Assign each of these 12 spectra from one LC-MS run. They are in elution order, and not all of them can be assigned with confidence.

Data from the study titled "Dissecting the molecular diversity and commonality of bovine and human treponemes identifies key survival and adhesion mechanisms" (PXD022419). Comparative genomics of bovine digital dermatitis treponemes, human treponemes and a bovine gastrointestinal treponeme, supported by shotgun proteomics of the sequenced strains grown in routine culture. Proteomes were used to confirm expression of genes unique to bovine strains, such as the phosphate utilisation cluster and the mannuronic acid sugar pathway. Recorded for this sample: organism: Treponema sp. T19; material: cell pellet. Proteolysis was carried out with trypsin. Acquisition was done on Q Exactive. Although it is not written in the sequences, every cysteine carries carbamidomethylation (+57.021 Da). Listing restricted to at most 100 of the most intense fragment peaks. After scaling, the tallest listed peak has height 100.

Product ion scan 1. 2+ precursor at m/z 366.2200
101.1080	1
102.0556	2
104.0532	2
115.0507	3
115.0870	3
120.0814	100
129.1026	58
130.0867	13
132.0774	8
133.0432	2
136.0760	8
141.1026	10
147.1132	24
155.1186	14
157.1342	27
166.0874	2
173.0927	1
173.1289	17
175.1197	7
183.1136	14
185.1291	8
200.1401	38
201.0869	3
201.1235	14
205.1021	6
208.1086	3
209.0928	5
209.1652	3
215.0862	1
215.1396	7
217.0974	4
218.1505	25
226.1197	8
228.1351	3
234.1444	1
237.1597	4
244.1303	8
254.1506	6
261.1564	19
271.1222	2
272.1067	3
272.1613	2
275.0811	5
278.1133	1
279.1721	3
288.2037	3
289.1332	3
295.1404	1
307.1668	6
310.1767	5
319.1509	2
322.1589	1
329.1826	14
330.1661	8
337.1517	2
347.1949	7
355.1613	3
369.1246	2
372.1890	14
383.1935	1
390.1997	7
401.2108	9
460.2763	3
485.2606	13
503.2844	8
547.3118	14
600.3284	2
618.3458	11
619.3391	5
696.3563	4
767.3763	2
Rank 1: LASLEAK (confidence 99%)
Explained intensity: 43%; Protein: Protein GrpE (grpE, A0AA87NVC7)
Annotation: y(1)-H2O = 129.1026 | y(2)-H2O = 200.1401 | a(2) = 157.1342 | y(2) = 218.1505 | y(1) = 147.1132 | y(2)-NH3 = 201.1235 | y(3)-H2O = 329.1826 | y(5) = 547.3118 | y(1)-NH3 = 130.0867 | y(6) = 618.3458 | y(3)-NH3 = 330.1661 | b(2) = 185.1291 | y(3) = 347.1949 | b(3)-H2O = 254.1506 | y(4) = 460.2763 | imm. E = 102.0556 | b(3) = 272.1613 | imm. K = 101.1080

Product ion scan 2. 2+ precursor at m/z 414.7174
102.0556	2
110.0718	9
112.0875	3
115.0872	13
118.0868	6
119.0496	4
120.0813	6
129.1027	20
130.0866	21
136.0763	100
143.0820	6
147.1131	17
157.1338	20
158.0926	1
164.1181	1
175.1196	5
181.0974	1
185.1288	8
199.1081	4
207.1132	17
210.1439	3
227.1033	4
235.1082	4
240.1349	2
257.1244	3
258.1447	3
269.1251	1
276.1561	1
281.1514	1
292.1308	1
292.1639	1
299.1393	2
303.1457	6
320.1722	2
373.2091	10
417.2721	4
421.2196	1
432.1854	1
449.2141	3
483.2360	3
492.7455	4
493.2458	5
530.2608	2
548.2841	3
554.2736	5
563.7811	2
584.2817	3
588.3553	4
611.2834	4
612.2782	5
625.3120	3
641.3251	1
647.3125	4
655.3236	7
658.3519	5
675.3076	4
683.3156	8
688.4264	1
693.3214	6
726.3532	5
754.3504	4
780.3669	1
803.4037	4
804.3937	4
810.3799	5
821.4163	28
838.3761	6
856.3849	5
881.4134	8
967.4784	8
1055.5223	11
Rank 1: no confident match

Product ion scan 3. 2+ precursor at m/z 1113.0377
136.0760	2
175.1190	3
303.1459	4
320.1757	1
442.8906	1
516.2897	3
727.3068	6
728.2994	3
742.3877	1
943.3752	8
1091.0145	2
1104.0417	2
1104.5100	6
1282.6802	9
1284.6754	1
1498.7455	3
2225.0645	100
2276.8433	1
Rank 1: YRYEDTDKNANLPENAGVR (confidence 90%)
Explained intensity: 95%; Protein: Dipeptidase (HMPREF9195_00559, A0AA87NTU3)
Annotation: precursor = 2225.0645 | y(12) = 1282.6802 | b(7) = 943.3752 | precursor-NH3^2 = 1104.5100 | b(5) = 727.3068 | b(2)-NH3 = 303.1459 | y(1) = 175.1190 | y(14) = 1498.7455 | y(5) = 516.2897 | imm. Y = 136.0760 | precursor-H2O^2 = 1104.0417 | y(7) = 742.3877 | b(2) = 320.1757

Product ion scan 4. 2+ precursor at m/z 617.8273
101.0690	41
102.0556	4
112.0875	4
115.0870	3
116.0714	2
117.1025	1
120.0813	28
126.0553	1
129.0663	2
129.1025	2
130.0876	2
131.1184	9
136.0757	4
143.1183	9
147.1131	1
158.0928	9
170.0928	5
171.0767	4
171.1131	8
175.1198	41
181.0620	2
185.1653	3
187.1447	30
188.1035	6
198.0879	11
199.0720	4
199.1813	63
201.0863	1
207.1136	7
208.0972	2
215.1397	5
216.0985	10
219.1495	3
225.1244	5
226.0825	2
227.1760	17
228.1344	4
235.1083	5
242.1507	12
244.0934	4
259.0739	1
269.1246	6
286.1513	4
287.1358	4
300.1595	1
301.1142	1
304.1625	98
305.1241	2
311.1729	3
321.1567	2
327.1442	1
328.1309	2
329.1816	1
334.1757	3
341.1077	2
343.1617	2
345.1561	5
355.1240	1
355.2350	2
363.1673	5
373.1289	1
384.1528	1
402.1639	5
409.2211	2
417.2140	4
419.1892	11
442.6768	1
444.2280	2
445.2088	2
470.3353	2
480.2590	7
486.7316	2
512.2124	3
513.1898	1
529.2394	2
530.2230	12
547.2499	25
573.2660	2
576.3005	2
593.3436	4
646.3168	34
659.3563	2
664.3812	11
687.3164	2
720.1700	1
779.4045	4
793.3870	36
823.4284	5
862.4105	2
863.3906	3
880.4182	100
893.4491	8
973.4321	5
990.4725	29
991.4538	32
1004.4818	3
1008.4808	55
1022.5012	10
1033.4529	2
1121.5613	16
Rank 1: ILQSFVQDER (confidence 99%)
Explained intensity: 73%; Protein: Large ribosomal subunit protein uL4 (rplD, A0AA87NSG3)
Annotation: y(7) = 880.4182 | y(2) = 304.1625 | a(2) = 199.1813 | y(8) = 1008.4808 | y(1) = 175.1198 | y(6) = 793.3870 | y(5) = 646.3168 | y(8)-NH3 = 991.4538 | y(8)-H2O = 990.4725 | imm. F = 120.0813 | y(4) = 547.2499 | b(2) = 227.1760 | y(9) = 1121.5613 | internal LQ = 242.1507 | y(4)-NH3 = 530.2230 | internal QS-H2O = 198.0879 | y(3) = 419.1892 | internal QS = 216.0985 | y(1)-NH3 = 158.0928 | internal SF-CO = 207.1136 | internal QS-CO = 188.1035 | internal SF = 235.1083 | y(3)-NH3 = 402.1639 | internal QSF = 363.1673 | internal QSF-H2O = 345.1561 | imm. E = 102.0556 | internal VQ = 228.1344 | y(2)-NH3 = 287.1358 | y(2)-H2O = 286.1513 | internal QD = 244.0934 | imm. R-NH3 = 112.0875 | internal LQS-H2O = 311.1729 | internal SFV = 334.1757 | y(7)-NH3 = 863.3906 | y(4)-H2O = 529.2394 | b(3) = 355.2350 | y(7)-H2O = 862.4105 | internal VQD = 343.1617 | internal LQS = 329.1816

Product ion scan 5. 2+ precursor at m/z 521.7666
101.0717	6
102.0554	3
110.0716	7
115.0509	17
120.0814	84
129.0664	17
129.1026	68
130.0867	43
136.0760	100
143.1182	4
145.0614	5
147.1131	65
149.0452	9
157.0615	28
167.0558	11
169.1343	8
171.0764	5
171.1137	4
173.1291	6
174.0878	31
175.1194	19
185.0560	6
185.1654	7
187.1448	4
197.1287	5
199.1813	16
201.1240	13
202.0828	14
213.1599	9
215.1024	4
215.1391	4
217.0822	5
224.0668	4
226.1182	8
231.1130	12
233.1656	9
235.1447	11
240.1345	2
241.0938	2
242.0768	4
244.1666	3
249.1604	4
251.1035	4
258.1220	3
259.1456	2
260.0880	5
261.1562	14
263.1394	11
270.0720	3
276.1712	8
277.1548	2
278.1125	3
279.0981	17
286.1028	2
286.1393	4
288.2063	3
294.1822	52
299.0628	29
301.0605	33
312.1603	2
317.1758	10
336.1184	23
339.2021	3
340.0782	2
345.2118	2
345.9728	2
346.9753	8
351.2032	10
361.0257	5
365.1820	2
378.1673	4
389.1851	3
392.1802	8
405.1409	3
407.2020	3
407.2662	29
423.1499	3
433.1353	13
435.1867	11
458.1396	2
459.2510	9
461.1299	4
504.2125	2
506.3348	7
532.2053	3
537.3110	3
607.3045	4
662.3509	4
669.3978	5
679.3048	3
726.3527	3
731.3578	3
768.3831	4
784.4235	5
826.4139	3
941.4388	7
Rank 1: NSGDYVLFK (confidence 99%)
Explained intensity: 58%; Protein: ATPase AAA-type core domain-containing protein (HMPREF9195_00831, A0AA87NRQ6)
Annotation: imm. Y = 136.0760 | imm. F = 120.0814 | y(1)-H2O = 129.1026 | y(1) = 147.1131 | y(2) = 294.1822 | y(1)-NH3 = 130.0867 | a(2) = 174.0878 | y(3) = 407.2662 | internal GDY = 336.1184 | internal DY = 279.0981 | b(2) = 202.0828 | internal YV-CO = 235.1447 | internal YV = 263.1394 | internal GDYV = 435.1867 | internal VL = 213.1599 | y(2)-H2O = 276.1712 | y(4) = 506.3348 | internal VL-CO = 185.1654 | b(2)-NH3 = 185.0560 | internal SGD = 260.0880 | y(6) = 784.4235 | y(5) = 669.3978 | internal SG = 145.0614 | internal DY-CO = 251.1035 | b(3)-NH3 = 242.0768 | internal DYV = 378.1673 | internal SGDY = 423.1499 | b(3)-H2O = 241.0938 | y(2)-NH3 = 277.1548

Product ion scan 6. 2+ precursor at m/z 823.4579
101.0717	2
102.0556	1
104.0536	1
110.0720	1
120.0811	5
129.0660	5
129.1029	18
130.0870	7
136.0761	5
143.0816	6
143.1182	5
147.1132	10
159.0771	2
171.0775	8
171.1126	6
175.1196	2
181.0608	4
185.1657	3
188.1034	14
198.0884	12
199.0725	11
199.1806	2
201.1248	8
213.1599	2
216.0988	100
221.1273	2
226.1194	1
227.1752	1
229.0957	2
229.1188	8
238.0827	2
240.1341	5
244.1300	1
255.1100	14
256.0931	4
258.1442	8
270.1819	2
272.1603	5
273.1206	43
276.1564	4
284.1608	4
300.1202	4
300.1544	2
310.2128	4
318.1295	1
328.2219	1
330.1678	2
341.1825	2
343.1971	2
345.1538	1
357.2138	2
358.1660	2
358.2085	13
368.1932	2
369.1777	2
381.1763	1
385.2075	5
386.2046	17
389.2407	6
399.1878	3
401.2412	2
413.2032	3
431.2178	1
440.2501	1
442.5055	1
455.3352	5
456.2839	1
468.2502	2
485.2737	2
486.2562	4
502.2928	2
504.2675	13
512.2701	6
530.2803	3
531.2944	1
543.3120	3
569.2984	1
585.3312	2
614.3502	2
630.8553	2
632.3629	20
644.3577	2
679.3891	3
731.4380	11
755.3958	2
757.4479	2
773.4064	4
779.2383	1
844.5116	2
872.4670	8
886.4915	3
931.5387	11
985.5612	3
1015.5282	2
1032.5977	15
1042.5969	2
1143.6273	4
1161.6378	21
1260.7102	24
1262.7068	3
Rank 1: NTGIVETSIVKDIEK (confidence 99%)
Explained intensity: 75%; Protein: Flagellin (HMPREF9195_00385, A0AA87NND2)
Annotation: b(2) = 216.0988 | b(3) = 273.1206 | y(11) = 1260.7102 | y(10) = 1161.6378 | y(5) = 632.3629 | y(1)-H2O = 129.1029 | b(4) = 386.2046 | y(9) = 1032.5977 | b(3)-H2O = 255.1100 | a(2) = 188.1034 | a(4) = 358.2085 | y(4) = 504.2675 | b(2)-H2O = 198.0884 | y(6) = 731.4380 | b(2)-NH3 = 199.0725 | y(1) = 147.1132 | internal VE = 229.1188 | y(2)-H2O = 258.1442 | internal SI = 201.1248 | y(1)-NH3 = 130.0870 | internal GI = 171.1126 | y(3) = 389.2407 | internal TGI = 272.1603 | internal GI-CO = 143.1182 | y(4)-H2O = 486.2562 | y(2) = 276.1564 | y(10)-H2O = 1143.6273 | internal ETS-H2O = 300.1202 | b(3)-NH3 = 256.0931 | internal IV-CO = 185.1657 | internal VKD = 343.1971 | b(4)-NH3 = 369.1777 | internal KDI = 357.2138 | b(5)-NH3 = 468.2502 | y(11)^2 = 630.8553 | internal VET = 330.1678 | internal TSIV = 401.2412 | b(4)-H2O = 368.1932 | internal TG = 159.0771 | b(5) = 485.2737 | y(5)-H2O = 614.3502 | internal GIV = 270.1819 | internal IV = 213.1599 | y(7) = 844.5116 | internal IVKD = 456.2839 | imm. E = 102.0556 | internal ETS = 318.1295 | internal KD = 244.1300 | internal ETSI = 431.2178

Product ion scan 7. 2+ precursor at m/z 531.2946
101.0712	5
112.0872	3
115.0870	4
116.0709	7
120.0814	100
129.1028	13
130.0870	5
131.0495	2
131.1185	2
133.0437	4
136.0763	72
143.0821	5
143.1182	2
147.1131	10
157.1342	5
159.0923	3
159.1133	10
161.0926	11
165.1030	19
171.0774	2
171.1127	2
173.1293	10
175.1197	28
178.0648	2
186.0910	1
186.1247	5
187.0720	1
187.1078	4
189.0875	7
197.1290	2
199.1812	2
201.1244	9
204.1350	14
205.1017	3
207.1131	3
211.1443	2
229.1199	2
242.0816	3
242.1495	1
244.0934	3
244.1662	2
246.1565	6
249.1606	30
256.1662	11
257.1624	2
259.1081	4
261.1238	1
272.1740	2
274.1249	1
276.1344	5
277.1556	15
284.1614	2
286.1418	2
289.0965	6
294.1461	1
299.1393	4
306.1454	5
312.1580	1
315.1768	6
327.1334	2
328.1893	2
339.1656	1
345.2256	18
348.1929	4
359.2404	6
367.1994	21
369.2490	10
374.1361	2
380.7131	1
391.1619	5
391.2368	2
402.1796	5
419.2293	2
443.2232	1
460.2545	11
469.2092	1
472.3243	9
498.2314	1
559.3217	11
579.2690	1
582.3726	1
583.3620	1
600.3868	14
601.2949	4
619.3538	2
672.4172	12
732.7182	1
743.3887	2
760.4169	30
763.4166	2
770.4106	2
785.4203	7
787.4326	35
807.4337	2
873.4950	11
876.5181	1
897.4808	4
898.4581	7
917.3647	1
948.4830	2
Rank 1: TSLCQLIAR (confidence 99%)
Explained intensity: 19%; Protein: ABC transporter ATP-binding protein (HMPREF9195_02169, A0AA87NSK5)
Annotation: y(6) = 760.4169 | y(1) = 175.1197 | y(5) = 600.3868 | y(7) = 873.4950 | a(2) = 161.0926 | y(4) = 472.3243 | b(2) = 189.0875 | y(2) = 246.1565 | y(3) = 359.2404 | imm. Q = 101.0712 | imm. C(cam) = 133.0437 | imm. R-NH3 = 112.0872 | b(3)-H2O = 284.1614 | b(2)-H2O = 171.0774 | y(6)-NH3 = 743.3887 | y(6)^2 = 380.7131 | y(5)-NH3 = 583.3620

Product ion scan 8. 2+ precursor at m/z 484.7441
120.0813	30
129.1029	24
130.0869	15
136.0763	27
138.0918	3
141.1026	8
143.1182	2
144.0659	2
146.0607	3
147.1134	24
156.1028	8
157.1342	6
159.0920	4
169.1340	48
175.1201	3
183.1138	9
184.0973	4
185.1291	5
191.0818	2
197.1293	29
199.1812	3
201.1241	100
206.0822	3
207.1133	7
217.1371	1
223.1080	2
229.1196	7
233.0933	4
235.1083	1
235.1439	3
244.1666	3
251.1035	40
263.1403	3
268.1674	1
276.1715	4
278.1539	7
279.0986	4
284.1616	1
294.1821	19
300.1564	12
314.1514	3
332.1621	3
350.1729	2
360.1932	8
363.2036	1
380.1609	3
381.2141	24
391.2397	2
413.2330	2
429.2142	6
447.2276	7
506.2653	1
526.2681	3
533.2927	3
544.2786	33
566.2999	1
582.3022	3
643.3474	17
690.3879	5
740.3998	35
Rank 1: DYAIDIMK (confidence 99%)
Explained intensity: 23%
Annotation: a(2) = 251.1035 | imm. Y = 136.0763 | y(1) = 147.1134 | y(1)-H2O = 129.1029 | y(1)-NH3 = 130.0869 | y(2) = 278.1539 | y(6) = 690.3879 | b(2) = 279.0986 | y(3) = 391.2397 | y(4) = 506.2653

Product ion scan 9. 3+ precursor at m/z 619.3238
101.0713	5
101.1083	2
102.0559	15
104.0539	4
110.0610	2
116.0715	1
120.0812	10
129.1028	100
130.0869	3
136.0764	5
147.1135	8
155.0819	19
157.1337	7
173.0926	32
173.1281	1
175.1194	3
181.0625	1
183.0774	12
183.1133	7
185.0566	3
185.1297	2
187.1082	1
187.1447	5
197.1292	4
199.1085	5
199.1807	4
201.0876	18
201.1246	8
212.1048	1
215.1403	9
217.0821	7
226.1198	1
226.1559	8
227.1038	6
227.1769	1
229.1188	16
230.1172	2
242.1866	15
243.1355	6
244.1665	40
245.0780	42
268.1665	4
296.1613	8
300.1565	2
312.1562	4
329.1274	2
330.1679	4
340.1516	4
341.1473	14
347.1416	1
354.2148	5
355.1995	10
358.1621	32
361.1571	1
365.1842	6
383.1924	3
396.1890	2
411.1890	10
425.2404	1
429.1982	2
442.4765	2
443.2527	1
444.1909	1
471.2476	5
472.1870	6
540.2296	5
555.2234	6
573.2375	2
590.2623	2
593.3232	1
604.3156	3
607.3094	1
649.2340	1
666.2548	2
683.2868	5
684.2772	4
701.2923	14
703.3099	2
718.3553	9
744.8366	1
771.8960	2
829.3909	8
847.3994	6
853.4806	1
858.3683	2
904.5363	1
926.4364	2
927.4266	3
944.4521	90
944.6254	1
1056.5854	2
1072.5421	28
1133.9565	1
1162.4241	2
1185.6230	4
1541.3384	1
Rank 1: EALDEILKPENMTQPK (confidence 99%)
Explained intensity: 83%; Protein: Aspartate ammonia-lyase (HMPREF9195_00168, A0AA87NP35)
Annotation: y(1)-H2O = 129.1028 | y(8) = 944.4521 | internal DE = 245.0780 | y(2) = 244.1665 | a(2) = 173.0926 | internal LDE = 358.1621 | y(9) = 1072.5421 | b(2) = 201.0876 | internal LD = 229.1188 | a(1) = 102.0559 | internal LK = 242.1866 | internal PEN = 341.1473 | internal PENMTQ = 701.2923 | b(2)-H2O = 183.0774 | y(3)-NH3 = 355.1995 | b(4)-H2O = 411.1890 | y(6) = 718.3553 | internal EI-CO = 215.1403 | y(2)-H2O = 226.1559 | internal LD-CO = 201.1246 | y(1) = 147.1135 | y(7)-H2O = 829.3909 | b(3)-H2O = 296.1613 | internal DE-CO = 217.0821 | internal AL-CO = 157.1337 | internal EI = 243.1355 | internal PE = 227.1038 | y(7) = 847.3994 | internal PENM = 472.1870 | imm. Q = 101.0713 | b(5)-H2O = 540.2296 | y(3)-H2O = 354.2148 | internal PE-CO = 199.1085 | internal LDEI = 471.2476 | y(10) = 1185.6230 | imm. M = 104.0539 | internal IL-CO = 199.1807 | internal LDE-H2O = 340.1516 | y(5) = 604.3156 | y(1)-NH3 = 130.0869 | y(8)-NH3 = 927.4266 | internal PENMT = 573.2375 | y(8)-H2O = 926.4364 | internal ALD = 300.1565 | internal AL = 185.1297 | imm. K = 101.1083 | internal NMT-H2O = 329.1274 | y(13)^2 = 771.8960 | b(4) = 429.1982 | internal IL = 227.1769 | internal QP = 226.1198 | y(10)^2 = 593.3232 | internal MTQ = 361.1571 | internal NMT = 347.1416

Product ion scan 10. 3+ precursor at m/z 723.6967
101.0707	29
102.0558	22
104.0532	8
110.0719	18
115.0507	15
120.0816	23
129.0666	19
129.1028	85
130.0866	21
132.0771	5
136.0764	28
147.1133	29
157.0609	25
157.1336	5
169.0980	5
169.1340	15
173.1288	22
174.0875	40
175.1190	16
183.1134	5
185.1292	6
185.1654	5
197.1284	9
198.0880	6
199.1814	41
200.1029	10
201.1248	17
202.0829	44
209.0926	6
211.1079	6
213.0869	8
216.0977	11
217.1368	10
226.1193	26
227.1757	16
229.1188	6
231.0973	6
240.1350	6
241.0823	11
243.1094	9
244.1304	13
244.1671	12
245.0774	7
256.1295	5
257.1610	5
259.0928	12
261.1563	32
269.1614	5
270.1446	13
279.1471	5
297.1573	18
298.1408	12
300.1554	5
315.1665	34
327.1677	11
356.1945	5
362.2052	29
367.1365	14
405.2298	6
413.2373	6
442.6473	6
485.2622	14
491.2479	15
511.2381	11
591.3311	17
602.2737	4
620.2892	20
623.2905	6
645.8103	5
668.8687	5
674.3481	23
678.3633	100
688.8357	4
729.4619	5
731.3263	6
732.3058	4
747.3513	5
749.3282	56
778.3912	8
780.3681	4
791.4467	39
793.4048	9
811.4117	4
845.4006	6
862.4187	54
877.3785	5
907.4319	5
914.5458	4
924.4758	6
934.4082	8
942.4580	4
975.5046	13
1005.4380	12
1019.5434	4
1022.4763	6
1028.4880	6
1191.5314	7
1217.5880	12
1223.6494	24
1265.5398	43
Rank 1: IMEHPVAQDEDLISSVMVR (confidence 99%)
Explained intensity: 22%; Protein: ABC3 transporter permease protein domain-containing protein (HMPREF9195_02233, A0AA87TE22)
Annotation: y(6) = 678.3633 | b(11) = 1265.5398 | y(7) = 791.4467 | imm. Q = 101.0707 | imm. E = 102.0558 | imm. H = 110.0719 | y(5) = 591.3311 | y(1) = 175.1190 | b(4) = 511.2381 | a(2) = 217.1368 | imm. M = 104.0532 | b(7) = 778.3912 | y(3) = 405.2298 | y(18)^2 = 1028.4880 | y(2)-NH3 = 257.1610 | y(9) = 1019.5434
Probably mixed in: NSLAQDYRDQQKEVNQLIEEETNK/4 at m/z 723.86, with y(1) = 147.1133 | b(2) = 202.0829 | y(2) = 261.1563 | b(3) = 315.1665 | y(3) = 362.2052 | y(4) = 491.2479 | y(5) = 620.2892 | y(6) = 749.3282 | y(7) = 862.4187 | y(8) = 975.5046

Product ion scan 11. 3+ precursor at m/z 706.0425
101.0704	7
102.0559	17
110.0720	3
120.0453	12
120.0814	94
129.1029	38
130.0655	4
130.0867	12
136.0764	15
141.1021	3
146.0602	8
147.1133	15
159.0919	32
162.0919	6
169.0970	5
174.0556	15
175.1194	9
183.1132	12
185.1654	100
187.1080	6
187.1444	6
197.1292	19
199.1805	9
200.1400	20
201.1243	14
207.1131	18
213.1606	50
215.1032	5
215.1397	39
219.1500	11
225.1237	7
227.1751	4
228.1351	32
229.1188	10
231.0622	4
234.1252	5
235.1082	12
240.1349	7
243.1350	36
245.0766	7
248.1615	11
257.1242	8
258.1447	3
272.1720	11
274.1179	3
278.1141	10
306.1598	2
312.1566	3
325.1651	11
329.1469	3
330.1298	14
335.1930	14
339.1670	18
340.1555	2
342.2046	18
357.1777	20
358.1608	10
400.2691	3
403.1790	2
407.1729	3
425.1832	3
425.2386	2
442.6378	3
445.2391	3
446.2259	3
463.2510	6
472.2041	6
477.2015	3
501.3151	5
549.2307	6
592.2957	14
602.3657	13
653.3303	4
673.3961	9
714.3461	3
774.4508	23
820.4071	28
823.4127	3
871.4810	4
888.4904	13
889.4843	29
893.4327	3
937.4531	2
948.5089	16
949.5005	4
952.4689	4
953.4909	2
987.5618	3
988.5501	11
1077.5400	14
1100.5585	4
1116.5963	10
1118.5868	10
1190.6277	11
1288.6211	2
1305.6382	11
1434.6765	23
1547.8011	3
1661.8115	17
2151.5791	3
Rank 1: VLEINLEDLEKLDEQSTK (confidence 99%)
Explained intensity: 43%; Protein: ATPase BadF/BadG/BcrA/BcrD type domain-containing protein (HMPREF9195_01435, A0AA87TER3)
Annotation: a(2) = 185.1654 | b(2) = 213.1606 | y(1)-H2O = 129.1029 | y(3)-H2O^2 = 159.0919 | y(7) = 820.4071 | y(12) = 1434.6765 | internal EIN = 357.1777 | b(3) = 342.2046 | internal EIN-H2O = 339.1670 | imm. E = 102.0559 | y(14) = 1661.8115 | y(8) = 948.5089 | y(1) = 147.1133 | y(5) = 592.2957 | y(9) = 1077.5400 | y(3) = 335.1930 | y(1)-NH3 = 130.0867 | y(2) = 248.1615 | y(11) = 1305.6382 | y(10) = 1190.6277 | internal LED = 358.1608 | imm. Q = 101.0704 | internal NLED = 472.2041 | y(4) = 463.2510 | y(11)^2 = 653.3303 | y(16)^2 = 952.4689 | y(4)-NH3 = 446.2259 | y(4)-H2O = 445.2391 | y(13) = 1547.8011 | y(11)-NH3 = 1288.6211

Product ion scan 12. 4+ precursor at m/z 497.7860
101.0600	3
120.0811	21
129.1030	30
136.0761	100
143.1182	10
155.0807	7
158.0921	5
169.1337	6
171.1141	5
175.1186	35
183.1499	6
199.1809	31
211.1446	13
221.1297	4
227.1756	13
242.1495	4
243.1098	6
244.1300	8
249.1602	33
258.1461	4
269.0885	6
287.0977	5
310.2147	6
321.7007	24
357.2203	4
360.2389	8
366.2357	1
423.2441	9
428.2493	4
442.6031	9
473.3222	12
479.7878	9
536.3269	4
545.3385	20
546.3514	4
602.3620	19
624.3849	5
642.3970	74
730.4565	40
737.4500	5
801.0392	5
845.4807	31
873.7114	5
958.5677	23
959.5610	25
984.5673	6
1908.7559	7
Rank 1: YIDGNAGLLILDKELGKR (confidence 90%)
Explained intensity: 59%; Protein: Ferritin (HMPREF9195_01445, A0AA87NSR1)
Annotation: imm. Y = 136.0761 | y(6) = 730.4565 | y(1) = 175.1186 | a(2) = 249.1602 | internal LL-CO = 199.1809 | y(7) = 845.4807 | y(8) = 958.5677 | y(5) = 602.3620 | internal LL = 227.1756 | y(4) = 473.3222 | internal GL-CO = 143.1182 | y(7)^2 = 423.2441 | y(8)^2 = 479.7878 | y(3) = 360.2389 | internal DK = 244.1300 | internal GNA = 243.1098 | internal DGN = 287.0977 | y(1)-NH3 = 158.0921 | internal GL = 171.1141 | y(9)^2 = 536.3269 | internal KELG = 428.2493 | internal AGL = 242.1495 | y(6)-NH3^2 = 357.2203 | internal KE = 258.1461